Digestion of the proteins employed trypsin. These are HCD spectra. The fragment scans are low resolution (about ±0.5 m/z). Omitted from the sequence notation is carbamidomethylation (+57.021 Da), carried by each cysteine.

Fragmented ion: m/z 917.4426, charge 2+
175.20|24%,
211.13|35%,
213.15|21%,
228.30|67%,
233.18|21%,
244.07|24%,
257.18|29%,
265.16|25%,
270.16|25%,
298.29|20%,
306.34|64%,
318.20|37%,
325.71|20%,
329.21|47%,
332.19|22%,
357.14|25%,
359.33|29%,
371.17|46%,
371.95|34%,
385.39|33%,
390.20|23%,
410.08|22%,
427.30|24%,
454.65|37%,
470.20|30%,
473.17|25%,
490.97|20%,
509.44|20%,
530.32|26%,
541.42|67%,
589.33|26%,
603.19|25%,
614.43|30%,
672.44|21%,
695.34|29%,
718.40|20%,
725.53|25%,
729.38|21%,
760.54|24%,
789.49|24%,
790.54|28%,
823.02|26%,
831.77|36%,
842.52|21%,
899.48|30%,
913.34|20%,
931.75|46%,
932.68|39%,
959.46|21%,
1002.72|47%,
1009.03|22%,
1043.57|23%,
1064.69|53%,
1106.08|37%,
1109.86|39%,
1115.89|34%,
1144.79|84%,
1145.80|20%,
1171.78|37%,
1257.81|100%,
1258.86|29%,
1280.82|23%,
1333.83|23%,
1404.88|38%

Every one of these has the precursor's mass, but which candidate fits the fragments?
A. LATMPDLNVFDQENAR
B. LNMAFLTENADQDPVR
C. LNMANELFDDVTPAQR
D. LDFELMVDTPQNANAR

Candidate B, LNMAFLTENADQDPVR.

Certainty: 0.99
Ions assigned: y1 175.20 | y3 371.17 | y5 614.43 | y6 729.38 | y9 1043.57 | y10 1144.79 | y11 1257.81 | y12 1404.88 | b2 228.30 | b3 359.33 | b2-NH3 211.13 | b6-H2O 672.44 | y10 isotope 1145.80 | y11 isotope 1258.86